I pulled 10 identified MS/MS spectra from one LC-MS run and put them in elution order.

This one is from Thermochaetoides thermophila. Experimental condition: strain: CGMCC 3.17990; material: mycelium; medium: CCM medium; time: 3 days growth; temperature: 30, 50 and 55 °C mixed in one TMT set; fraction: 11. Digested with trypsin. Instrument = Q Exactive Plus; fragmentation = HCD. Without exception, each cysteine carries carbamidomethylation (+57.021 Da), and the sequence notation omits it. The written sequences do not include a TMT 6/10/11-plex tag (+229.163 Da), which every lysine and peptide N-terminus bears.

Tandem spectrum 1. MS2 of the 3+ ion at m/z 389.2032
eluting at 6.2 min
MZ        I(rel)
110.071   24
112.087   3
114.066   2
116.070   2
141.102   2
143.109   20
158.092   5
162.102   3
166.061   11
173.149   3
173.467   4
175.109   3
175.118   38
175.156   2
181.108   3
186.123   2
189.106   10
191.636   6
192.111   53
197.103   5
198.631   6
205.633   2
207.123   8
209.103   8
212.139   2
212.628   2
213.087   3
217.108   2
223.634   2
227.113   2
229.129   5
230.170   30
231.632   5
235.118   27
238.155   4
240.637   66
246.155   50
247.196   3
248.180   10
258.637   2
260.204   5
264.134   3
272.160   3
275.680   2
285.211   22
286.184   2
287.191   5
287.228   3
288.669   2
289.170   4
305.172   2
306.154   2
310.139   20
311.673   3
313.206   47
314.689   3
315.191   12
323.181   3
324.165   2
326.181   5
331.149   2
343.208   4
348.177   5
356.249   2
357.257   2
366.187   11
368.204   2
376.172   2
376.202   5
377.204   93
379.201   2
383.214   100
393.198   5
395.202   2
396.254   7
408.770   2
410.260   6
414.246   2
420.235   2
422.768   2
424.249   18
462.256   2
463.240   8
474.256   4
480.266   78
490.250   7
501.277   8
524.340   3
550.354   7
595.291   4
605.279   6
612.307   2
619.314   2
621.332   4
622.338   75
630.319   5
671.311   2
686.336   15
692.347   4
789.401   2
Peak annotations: 175.12 y1 +R, 246.16 y2 +A, 383.21 y3 +H, 192.11 y3^2, 480.27 y4 +P, 240.64 y4^2, 595.29 y5 +D, 692.35 y6 +P, 789.40 y7 +P, 395.20 y7^2, 377.20 b1 +M(ox), 474.26 b2 +P, 686.34 b4 +PD, 158.09 y1-17, 229.13 y2-17, 366.19 y3-17, 462.26 y4-18, 463.24 y4-17, 410.26 b2-64, 622.34 b4-64, 181.11 int HA-28, 207.12 int PH-28, 209.10 int HA, 213.09 int PD, 235.12 int PH, 306.15 int PHA, 310.14 int PPD, 110.07 imm H, 112.09 imm R-17, 230.17 cleaved tag
Candidate peptides: {"M(ox)PPDPHAR": "secure, 99%"}
PTMs: oxidation on M1; Calculated monoisotopic mass: 1164.5913 Da

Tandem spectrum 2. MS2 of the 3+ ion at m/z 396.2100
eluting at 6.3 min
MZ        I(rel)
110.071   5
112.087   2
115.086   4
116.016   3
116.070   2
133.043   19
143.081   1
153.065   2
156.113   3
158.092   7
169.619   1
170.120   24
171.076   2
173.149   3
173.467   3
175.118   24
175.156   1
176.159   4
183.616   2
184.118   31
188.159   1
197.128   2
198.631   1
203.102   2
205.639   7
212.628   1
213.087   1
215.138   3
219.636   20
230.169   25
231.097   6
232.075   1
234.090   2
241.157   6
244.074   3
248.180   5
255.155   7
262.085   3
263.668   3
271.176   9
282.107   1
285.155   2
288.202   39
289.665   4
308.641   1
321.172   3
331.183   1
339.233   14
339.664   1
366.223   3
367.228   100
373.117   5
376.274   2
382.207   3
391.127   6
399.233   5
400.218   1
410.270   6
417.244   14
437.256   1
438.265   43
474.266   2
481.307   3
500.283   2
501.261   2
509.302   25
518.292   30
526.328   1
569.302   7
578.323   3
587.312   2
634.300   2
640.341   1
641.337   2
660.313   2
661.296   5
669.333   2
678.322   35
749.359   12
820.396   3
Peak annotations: 175.12 y1 +R, 288.20 y2 +I, 417.24 y3 +E, 518.29 y4 +T, 678.32 y5 +C, 339.66 y5^2, 749.36 y6 +A, 820.40 y7 +A, 367.23 b1 +H, 184.12 b1^2, 438.27 b2 +A, 219.64 b2^2, 509.30 b3 +A, 255.16 b3^2, 669.33 b4 +C, 158.09 y1-17, 271.18 y2-17, 399.23 y3-18, 400.22 y3-17, 500.28 y4-18, 501.26 y4-17, 660.31 y5-18, 661.30 y5-17, 339.23 a1, 410.27 a2, 481.31 a3, 641.34 a4, 115.09 int AA-28, 143.08 int AA, 203.10 int TE-28, 213.09 int TE-18, 231.10 int TE, 232.08 int AC, 234.09 int CT-28, 244.07 int CT-18, 262.09 int CT, 373.12 int CTE-18, 391.13 int CTE, 110.07 imm H, 112.09 imm R-17, 133.04 imm C(cam), 230.17 cleaved tag
Candidate peptides: {"HAACTEIR": "secure, 99%"}
PTMs: only the fixed ones; Calculated monoisotopic mass: 1185.6127 Da

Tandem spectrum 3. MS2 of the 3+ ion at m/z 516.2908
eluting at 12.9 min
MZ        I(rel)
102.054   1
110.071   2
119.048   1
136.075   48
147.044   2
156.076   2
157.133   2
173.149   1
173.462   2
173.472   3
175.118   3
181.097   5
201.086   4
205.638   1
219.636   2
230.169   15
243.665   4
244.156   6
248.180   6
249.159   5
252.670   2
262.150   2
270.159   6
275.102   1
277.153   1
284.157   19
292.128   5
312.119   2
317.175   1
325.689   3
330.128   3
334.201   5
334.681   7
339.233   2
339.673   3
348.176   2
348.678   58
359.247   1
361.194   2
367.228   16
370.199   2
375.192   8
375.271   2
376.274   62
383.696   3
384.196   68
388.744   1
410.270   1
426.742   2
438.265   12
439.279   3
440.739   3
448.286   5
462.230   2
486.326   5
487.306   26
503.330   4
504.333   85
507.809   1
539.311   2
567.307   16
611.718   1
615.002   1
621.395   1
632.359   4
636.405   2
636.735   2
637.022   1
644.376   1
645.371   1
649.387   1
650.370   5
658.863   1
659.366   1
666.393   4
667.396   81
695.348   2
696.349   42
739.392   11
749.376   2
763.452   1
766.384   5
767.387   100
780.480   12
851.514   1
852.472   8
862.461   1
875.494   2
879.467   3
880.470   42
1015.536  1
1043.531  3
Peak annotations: 376.27 y1 +K, 504.33 y2 +Q, 252.67 y2^2, 667.40 y3 +Y, 334.20 y3^2, 780.48 y4 +L, 851.51 y5 +A, 367.23 b1 +H, 438.27 b2 +A, 219.64 b2^2, 567.31 b3 +E, 284.16 b3^2, 696.35 b4 +E, 348.68 b4^2, 767.39 b5 +A, 384.20 b5^2, 880.47 b6 +L, 440.74 b6^2, 1043.53 b7 +Y, 359.25 y1-17, 486.33 y2-18, 487.31 y2-17, 244.16 y2-17^2, 649.39 y3-18, 650.37 y3-17, 325.69 y3-17^2, 763.45 y4-17, 339.67 b4-18^2, 749.38 b5-18, 375.19 b5-18^2, 862.46 b6-18, 339.23 a1, 410.27 a2, 539.31 a3, 739.39 a5, 852.47 a6, 1015.54 a7, 201.09 int AE, 249.16 int LY-28, 277.15 int LY, 292.13 int YQ, 312.12 int AEE-18, 330.13 int AEE, 102.05 imm E, 110.07 imm H, 136.08 imm Y, 230.17 cleaved tag
Candidate peptides: {"HAEEALYQK": "secure, 99%"}
PTMs: only the fixed ones; Calculated monoisotopic mass: 1545.8557 Da

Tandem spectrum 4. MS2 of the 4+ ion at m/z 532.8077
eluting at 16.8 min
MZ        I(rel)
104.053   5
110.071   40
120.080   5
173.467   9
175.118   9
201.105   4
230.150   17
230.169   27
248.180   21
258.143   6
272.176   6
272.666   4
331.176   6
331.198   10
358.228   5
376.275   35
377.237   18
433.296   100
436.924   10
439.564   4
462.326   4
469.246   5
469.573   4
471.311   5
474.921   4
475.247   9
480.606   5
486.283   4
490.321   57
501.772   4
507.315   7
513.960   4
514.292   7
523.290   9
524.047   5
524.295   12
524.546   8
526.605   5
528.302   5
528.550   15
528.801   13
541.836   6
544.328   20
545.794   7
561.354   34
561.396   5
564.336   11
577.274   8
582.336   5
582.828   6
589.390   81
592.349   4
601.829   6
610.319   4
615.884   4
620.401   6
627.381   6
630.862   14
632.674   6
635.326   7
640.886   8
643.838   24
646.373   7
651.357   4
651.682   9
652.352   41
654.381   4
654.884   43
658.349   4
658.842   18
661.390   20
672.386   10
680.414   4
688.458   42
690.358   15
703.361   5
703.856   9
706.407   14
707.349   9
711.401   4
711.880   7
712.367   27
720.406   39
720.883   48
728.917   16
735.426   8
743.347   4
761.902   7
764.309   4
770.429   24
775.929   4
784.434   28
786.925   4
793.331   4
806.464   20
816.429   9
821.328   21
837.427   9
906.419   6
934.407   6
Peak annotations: 376.28 y1 +K, 433.30 y2 +G, 561.35 y3 +Q, 475.25 y6^2 +EMQ, 601.83 y8^2 +RP, 652.35 y9^2 +T, 720.88 y10^2 +H, 377.24 b1 +F, 490.32 b2 +L, 589.39 b3 +V, 688.46 b4 +V, 541.84 b7^2 +HTR, 654.88 b9^2 +PE, 436.92 b9^3, 720.41 b10^2 +M, 480.61 b10^3, 784.43 b11^2 +Q, 523.29 b11^3, 544.33 y3-17, 272.67 y3-17^2, 672.39 y4-17, 643.84 y9-17^2, 712.37 y10-17^2, 761.90 y11-17^2, 646.37 b9-17^2, 711.40 b10-18^2, 462.33 a2, 561.40 a3, 528.30 p-18^4, 528.55 p-17^4, 104.05 imm M, 110.07 imm H, 120.08 imm F, 230.17 cleaved tag, 528.80 p-17^4 iso1
Candidate peptides: {"FLVVHTRPEMQQGK": "secure, 99%"}
PTMs: only the fixed ones; Calculated monoisotopic mass: 2127.2029 Da

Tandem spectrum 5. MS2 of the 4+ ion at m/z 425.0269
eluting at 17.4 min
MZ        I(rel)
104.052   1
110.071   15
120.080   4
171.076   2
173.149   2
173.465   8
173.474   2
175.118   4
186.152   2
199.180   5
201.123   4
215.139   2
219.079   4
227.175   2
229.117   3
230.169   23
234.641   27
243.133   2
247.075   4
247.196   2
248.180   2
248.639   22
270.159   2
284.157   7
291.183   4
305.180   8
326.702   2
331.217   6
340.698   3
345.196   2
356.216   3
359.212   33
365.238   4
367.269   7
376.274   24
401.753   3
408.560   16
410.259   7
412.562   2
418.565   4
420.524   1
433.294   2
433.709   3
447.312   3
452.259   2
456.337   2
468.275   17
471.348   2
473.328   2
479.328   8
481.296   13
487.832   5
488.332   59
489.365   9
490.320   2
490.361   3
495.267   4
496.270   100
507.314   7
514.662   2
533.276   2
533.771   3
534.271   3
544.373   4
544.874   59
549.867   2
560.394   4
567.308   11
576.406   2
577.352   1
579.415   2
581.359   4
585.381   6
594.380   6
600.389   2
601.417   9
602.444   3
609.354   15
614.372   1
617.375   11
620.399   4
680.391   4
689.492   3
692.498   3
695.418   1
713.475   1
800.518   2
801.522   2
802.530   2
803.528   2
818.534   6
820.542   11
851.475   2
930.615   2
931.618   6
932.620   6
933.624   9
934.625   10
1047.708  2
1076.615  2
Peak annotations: 376.27 y1 +K, 367.27 y2^2 +K, 488.33 y4^2 +EL, 544.87 y5^2 +L, 601.42 y6^2 +L, 359.21 b1 +E, 496.27 b2 +H, 248.64 b2^2, 609.35 b3 +L, 305.18 b3^2, 851.48 b5 +LE, 479.33 y4-18^2, 331.22 a1, 468.28 a2, 581.36 a3, 420.52 p-18^4, 199.18 int LL-28, 215.14 int LE-28, 227.18 int LL, 243.13 int LE, 356.22 int LLE, 471.35 int LK, 600.39 int ELK, 713.48 int LELK, 110.07 imm H, 230.17 cleaved tag
Candidate peptides: {"EHLLELKK": "secure, 99%"}
PTMs: only the fixed ones; Calculated monoisotopic mass: 1696.0856 Da

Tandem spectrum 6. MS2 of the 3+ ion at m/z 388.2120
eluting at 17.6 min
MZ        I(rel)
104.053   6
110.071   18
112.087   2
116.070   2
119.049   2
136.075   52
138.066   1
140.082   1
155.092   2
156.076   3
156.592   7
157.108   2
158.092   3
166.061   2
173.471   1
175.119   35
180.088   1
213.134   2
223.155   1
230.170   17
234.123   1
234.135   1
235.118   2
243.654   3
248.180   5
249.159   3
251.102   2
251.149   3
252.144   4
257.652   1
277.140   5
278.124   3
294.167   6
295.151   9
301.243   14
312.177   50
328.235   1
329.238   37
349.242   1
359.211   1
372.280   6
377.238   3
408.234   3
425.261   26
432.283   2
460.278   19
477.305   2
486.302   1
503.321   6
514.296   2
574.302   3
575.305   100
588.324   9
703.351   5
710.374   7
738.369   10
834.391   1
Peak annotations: 175.12 y1 +R, 312.18 y2 +H, 156.59 y2^2, 425.26 y3 +I, 213.13 y3^2, 588.32 y4 +Y, 703.35 y5 +D, 834.39 y6 +M, 329.24 b1 +V, 460.28 b2 +M, 575.31 b3 +D, 738.37 b4 +Y, 157.11 y1-18, 158.09 y1-17, 294.17 y2-18, 295.15 y2-17, 408.23 y3-17, 301.24 a1, 432.28 a2, 710.37 a4, 223.16 int IH-28, 251.15 int IH, 104.05 imm M, 110.07 imm H, 112.09 imm R-17, 136.08 imm Y, 230.17 cleaved tag
Candidate peptides: {"VMDYIHR": "secure, 99%"}
PTMs: only the fixed ones; Calculated monoisotopic mass: 1161.6168 Da

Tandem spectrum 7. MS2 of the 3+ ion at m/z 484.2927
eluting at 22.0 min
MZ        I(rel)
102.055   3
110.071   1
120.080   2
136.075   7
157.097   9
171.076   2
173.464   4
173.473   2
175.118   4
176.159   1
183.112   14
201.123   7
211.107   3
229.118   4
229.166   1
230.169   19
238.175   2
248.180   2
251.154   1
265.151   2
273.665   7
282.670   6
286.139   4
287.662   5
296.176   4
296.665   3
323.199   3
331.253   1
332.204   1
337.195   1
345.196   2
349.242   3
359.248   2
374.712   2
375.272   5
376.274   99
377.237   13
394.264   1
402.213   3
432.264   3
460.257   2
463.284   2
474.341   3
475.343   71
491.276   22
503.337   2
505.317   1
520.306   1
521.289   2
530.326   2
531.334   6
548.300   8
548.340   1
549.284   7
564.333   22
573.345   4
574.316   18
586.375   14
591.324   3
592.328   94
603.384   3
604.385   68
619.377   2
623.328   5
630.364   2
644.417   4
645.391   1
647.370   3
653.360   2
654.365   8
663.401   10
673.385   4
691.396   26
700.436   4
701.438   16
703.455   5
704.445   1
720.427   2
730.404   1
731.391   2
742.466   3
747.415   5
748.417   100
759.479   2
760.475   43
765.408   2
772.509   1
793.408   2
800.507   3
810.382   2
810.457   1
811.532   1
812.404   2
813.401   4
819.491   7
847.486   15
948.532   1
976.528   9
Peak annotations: 376.27 y1 +K, 475.34 y2 +V, 238.18 y2^2, 604.39 y3 +E, 703.46 y4 +V, 760.48 y5 +G, 377.24 b1 +F, 491.28 b2 +N, 592.33 b3 +T, 691.40 b4 +V, 748.42 b5 +G, 847.49 b6 +V, 976.53 b7 +E, 359.25 y1-17, 586.38 y3-18, 742.47 y5-18, 574.32 b3-18, 673.39 b4-18, 730.40 b5-18, 731.39 b5-17, 349.24 a1, 463.28 a2, 564.33 a3, 663.40 a4, 720.43 a5, 819.49 a6, 948.53 a7, 157.10 int VG, 183.11 int TV-18, 201.12 int TV, 211.11 int VE-18, 229.12 int VE, 286.14 int GVE, 102.06 imm E, 120.08 imm F, 230.17 cleaved tag
Candidate peptides: {"FNTVGVEVK": "secure, 99%"}
PTMs: only the fixed ones; Calculated monoisotopic mass: 1449.8597 Da
Another precursor seems to contribute: TTVLGVYDK [z=3] - 432.26 b2, 531.33 b3, 644.42 b4, 654.37 y3, 701.44 b5, 800.51 b6, 810.46 y5

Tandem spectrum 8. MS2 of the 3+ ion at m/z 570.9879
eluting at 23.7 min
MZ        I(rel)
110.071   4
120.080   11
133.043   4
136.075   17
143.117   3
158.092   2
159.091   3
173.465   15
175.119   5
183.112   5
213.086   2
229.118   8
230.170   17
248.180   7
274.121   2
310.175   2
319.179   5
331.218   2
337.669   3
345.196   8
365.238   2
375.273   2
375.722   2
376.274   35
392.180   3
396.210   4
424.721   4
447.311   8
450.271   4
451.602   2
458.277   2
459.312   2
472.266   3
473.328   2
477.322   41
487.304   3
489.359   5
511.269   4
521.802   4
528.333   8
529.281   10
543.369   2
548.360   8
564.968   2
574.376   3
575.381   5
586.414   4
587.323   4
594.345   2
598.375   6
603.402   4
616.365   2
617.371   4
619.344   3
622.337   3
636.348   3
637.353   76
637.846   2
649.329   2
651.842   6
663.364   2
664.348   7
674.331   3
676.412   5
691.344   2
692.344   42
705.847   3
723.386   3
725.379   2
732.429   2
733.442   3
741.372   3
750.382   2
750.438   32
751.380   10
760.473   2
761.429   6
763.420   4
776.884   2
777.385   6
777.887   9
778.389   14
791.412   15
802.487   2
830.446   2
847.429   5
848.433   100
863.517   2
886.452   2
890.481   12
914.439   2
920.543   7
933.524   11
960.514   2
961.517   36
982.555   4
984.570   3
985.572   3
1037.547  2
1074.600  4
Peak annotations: 376.27 y1 +K, 477.32 y2 +T, 637.35 y3 +C, 319.18 y3^2, 750.44 y4 +I, 375.72 y4^2, 863.52 y5 +I, 920.54 y6 +G, 345.20 b1 +D, 529.28 b3 +PS, 692.34 b4 +Y, 791.41 b5 +V, 848.43 b6 +G, 961.52 b7 +I, 1074.60 b8 +I, 459.31 y2-18, 619.34 y3-18, 310.18 y3-18^2, 732.43 y4-18, 511.27 b3-18, 674.33 b4-18, 664.35 a4, 763.42 a5, 933.52 a7, 274.12 int IC, 133.04 imm C(cam), 136.08 imm Y, 230.17 cleaved tag
Candidate peptides: {"DPSYVGIICTK": "secure, 99%"}
PTMs: only the fixed ones; Calculated monoisotopic mass: 1709.9428 Da
Another precursor seems to contribute: TPLGYEFQTAK [z=3] - 447.31 y2, 548.36 y3, 598.38 b4, 890.48 b6, 1037.55 b7

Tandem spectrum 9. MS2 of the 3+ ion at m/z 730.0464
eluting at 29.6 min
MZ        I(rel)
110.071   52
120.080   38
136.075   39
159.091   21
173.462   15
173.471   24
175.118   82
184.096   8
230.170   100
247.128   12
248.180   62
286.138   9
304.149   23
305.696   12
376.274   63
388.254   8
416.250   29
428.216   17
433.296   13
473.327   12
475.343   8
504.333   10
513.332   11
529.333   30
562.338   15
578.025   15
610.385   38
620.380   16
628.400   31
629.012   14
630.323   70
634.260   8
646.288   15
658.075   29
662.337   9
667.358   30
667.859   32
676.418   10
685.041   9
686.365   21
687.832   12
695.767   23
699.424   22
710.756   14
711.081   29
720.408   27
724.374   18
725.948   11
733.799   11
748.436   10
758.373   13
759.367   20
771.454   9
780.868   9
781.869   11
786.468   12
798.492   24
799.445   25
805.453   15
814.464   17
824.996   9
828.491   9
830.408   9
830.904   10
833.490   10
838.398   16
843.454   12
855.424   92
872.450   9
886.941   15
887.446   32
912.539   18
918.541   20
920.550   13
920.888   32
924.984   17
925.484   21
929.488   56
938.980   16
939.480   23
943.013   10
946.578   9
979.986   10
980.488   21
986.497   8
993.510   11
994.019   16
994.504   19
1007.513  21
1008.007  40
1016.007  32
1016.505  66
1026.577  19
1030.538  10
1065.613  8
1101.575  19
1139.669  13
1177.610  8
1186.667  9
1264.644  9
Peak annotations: 175.12 y1 +R, 758.37 y5, 855.42 y6 +P, 428.22 y6^2, 630.32 y9^2 +TFR, 687.83 y10^2 +D, 780.87 y12^2 +GE, 830.41 y13^2 +V, 886.94 y14^2 +L, 416.25 b1 +W, 529.33 b2 +L, 628.40 b3 +V, 814.46 b5 +GE, 929.49 b6 +D, 1030.54 b7 +T, 1177.61 b8 +F, 667.36 b9^2 +R, 938.98 b13^2, 1007.51 b14^2 +H, 838.40 y6-17, 994.50 y7-17, 610.39 b3-18, 388.25 a1, 786.47 a5, 724.37 p-17^3, 286.14 int VGE, 110.07 imm H, 120.08 imm F, 136.08 imm Y, 159.09 imm W, 230.17 cleaved tag, 667.86 b9^2 iso1, 830.90 y13^2 iso1, 887.45 y14^2 iso1, 939.48 b13^2 iso1, 1008.01 b14^2 iso1
Candidate peptides: {"WLVGEDTFRPPWYHR": "secure, 99%"}
PTMs: only the fixed ones; Calculated monoisotopic mass: 2187.1217 Da

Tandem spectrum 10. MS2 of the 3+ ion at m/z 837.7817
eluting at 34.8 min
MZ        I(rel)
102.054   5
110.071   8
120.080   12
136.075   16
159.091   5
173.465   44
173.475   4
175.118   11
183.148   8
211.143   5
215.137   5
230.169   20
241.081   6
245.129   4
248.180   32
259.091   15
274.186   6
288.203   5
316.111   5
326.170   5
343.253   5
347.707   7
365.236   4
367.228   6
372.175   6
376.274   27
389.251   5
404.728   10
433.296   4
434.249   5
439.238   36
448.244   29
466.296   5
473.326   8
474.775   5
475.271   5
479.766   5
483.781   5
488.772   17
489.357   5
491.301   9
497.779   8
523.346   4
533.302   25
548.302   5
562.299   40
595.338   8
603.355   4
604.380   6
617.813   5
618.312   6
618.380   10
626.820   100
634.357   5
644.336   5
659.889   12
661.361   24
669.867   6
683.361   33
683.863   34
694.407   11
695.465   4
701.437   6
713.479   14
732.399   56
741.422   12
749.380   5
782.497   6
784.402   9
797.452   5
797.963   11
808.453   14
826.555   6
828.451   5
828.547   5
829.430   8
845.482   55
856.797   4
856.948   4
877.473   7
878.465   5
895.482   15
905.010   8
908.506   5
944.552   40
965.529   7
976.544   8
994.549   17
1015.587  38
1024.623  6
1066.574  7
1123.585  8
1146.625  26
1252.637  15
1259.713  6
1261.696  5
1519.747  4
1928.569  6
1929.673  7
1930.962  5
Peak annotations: 175.12 y1 +R, 288.20 y2 +L, 389.25 y3 +T, 533.30 y5 +GS, 661.36 y6 +Q, 732.40 y7 +A, 845.48 y8 +L, 944.55 y9 +V, 1015.59 y10 +A, 1146.63 y11 +M, 1259.71 y12 +L, 367.23 b1 +H, 466.30 b2 +V, 595.34 b3 +E, 694.41 b4 +V, 347.71 b4^2, 808.45 b5 +N, 404.73 b5^2, 895.48 b6 +S, 448.24 b6^2, 994.55 b7 +V, 497.78 b7^2, 1123.59 b8 +E, 562.30 b8^2, 1252.64 b9 +E, 626.82 b9^2, 683.36 b10^2 +L, 784.40 b12^2 +MA, 644.34 y6-17, 828.45 y8-17, 877.47 b6-18, 439.24 b6-18^2, 976.54 b7-18, 488.77 b7-18^2, 617.81 b9-18^2, 618.31 b9-17^2, 215.14 int TL, 241.08 int EE-18, 259.09 int EE, 372.18 int EEL, 102.05 imm E, 110.07 imm H, 230.17 cleaved tag, 683.86 b10^2 iso1
Candidate peptides: {"HVEVNSVEELMAVLAQGSTLR": "secure, 99%"}
PTMs: only the fixed ones; Calculated monoisotopic mass: 2510.3366 Da